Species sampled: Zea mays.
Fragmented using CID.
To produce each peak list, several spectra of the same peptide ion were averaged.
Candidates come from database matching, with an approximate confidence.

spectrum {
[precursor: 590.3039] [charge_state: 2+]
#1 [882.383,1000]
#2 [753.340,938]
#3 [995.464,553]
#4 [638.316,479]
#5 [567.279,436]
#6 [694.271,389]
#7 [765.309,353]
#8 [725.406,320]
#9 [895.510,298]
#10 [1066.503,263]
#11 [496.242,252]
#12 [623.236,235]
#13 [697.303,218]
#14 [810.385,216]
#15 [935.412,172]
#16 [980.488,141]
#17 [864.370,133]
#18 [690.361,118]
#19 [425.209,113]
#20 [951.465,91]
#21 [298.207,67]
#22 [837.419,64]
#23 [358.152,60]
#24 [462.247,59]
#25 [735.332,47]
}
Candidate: LALEDAAASYR
How sure: secure
Next best: none found
Calculated mass: 1178.5932 Da | Bonds covered: 8 of 10 | Order taken from the database: S9-R11
Peak assignments: [(425.21, "y(3)"), (496.24, "y(4)"), (567.28, "y(5)"), (638.32, "y(6)"), (753.34, "y(7)"), (882.38, "y(8)"), (995.46, "y(9)"), (1066.50, "y(10)"), (298.21, "b(3)"), (735.33, "y(7)-18"), (864.37, "y(8)-18"), (358.15, "int. LED")]